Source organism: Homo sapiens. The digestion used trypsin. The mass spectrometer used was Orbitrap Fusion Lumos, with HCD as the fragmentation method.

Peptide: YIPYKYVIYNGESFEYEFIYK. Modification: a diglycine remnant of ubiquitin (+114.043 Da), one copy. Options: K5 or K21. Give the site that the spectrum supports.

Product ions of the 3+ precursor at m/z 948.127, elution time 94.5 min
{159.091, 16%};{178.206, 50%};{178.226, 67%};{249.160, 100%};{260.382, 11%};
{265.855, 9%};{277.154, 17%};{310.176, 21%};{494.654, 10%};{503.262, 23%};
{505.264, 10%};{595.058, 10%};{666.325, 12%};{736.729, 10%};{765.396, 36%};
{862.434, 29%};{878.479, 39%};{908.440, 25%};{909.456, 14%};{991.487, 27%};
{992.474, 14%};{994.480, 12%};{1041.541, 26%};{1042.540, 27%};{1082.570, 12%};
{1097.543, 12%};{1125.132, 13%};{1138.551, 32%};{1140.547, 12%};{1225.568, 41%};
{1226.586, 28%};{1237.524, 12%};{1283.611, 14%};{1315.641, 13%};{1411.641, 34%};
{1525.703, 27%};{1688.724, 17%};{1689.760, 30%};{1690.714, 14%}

Answer: K5 (YIPYK(+114.04)YVIYNGESFEYEFIYK). When tested against y8+ at 1138.551, y9+ at 1225.568 and y11+ at 1411.641, the placement at K5 holds and the placement at K21 does not.

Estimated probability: 0.99
Identified fragments:
249.160  a2+
1225.568  y9+
878.479  int PYK(+114.04)YVI
765.396  int PYK(+114.04)YV
1411.641  y11+
1138.551  y8+
862.434  y6+
1226.586  y18-NH3++
991.487  y7+
1525.703  y12+
1042.540  b7+ isotope
1041.541  b7+
503.262  int PYK(+114.04)
310.176  y2+
277.154  b2+
1688.724  y13+
1283.611  y19++
666.325  int PYK(+114.04)Y